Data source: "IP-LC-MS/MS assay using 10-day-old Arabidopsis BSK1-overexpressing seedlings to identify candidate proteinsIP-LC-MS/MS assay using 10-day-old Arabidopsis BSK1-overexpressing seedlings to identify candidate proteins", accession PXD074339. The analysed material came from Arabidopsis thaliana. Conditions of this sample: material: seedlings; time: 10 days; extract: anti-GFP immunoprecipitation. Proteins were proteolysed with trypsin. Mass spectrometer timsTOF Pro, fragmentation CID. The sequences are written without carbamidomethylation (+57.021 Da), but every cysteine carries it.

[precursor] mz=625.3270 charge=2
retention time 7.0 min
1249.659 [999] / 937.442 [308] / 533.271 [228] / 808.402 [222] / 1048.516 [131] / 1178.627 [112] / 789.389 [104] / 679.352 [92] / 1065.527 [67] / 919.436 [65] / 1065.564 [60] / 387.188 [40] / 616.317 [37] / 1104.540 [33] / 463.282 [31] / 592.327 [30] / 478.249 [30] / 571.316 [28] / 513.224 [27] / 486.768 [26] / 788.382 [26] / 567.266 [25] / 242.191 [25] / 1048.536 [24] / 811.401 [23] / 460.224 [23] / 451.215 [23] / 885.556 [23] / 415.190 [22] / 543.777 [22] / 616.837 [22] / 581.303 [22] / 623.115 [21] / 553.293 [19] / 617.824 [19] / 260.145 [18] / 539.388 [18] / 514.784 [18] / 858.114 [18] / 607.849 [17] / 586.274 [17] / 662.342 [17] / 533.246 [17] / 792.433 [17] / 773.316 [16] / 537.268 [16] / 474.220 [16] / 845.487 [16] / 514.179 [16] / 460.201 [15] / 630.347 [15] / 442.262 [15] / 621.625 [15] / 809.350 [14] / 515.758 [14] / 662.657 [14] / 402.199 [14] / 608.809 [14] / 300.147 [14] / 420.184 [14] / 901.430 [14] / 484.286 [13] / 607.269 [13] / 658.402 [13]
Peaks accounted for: 463.282 = y4, 592.327 = y5, 679.352 = y6, 808.402 = y7, 937.442 = y8, 1065.527 = y9, 533.271 = y9++, 1178.627 = y10, 442.262 = b4, 571.316 = b5, 486.768 = b9++, 260.145 = y2-H2O, 919.436 = y8-H2O, 460.224 = y8-H2O++, 1048.516 = y9-NH3, 581.303 = y10-NH3++, 553.293 = b5-H2O, 478.249 = b9-NH3++, 543.777 = b10-NH3++, 616.317 = p-H2O++, 1249.659 = p
Possible peptides:
- AIKEESEGKMK	firm, 99%
Modified residues: none | Elemental formula: C52H92N14O19S | Calculated mass: 1248.6384 Da | Error: +0.8 ppm | Explained intensity: 73% | Observed mass: 1248.639 Da | Order taken from the database: G8-K9, M10-K11